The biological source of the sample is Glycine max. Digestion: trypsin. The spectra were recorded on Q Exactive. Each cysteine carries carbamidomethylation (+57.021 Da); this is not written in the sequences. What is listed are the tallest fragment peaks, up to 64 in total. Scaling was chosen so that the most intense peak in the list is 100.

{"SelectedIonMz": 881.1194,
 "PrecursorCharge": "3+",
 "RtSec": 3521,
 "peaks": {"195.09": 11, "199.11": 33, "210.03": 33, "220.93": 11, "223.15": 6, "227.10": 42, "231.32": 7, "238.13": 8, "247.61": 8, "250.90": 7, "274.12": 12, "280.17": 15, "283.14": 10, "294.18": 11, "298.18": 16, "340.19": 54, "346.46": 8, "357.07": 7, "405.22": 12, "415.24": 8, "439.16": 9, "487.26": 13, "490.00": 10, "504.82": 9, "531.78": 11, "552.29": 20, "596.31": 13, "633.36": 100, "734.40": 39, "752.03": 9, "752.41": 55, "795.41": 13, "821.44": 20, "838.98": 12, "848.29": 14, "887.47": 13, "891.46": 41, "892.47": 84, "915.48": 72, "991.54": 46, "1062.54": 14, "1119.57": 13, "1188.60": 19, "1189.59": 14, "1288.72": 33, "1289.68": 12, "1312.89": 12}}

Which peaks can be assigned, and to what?
y2 294.18; y5 633.36; y6 734.40; y7 821.44; y8 892.47; y9 991.54; y12 1288.72; b2 195.09; b4 405.22; b5 552.29; b7 752.41; b8 915.48; b9 1062.54; b9^2+ 531.78; b10 1119.57; b11-H2O 1188.60; int(PT) 199.11; int(PE) 227.10; int(PTV-H2O) 280.17; int(PTV) 298.18; int(PEL) 340.19; int(FGSM[Oxidation]) 439.16; int(PELF) 487.26

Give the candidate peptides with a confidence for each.
HGPLFSLYFGSM[Oxidation]PTVVASTPELFK, almost certain

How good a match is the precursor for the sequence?
Referenced to the computed m/z of 881.1172, the error is +2.5 ppm.

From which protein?
2-hydroxyisoflavanone synthase (IFS2, Q9SWR5), residues 67 to 90; number of other genes with the same peptide: 3.

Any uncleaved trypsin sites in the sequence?
There are none.

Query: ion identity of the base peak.
m/z 633.36 is assigned as y5, that is, the last 5 residues (PELFK), charge 1+.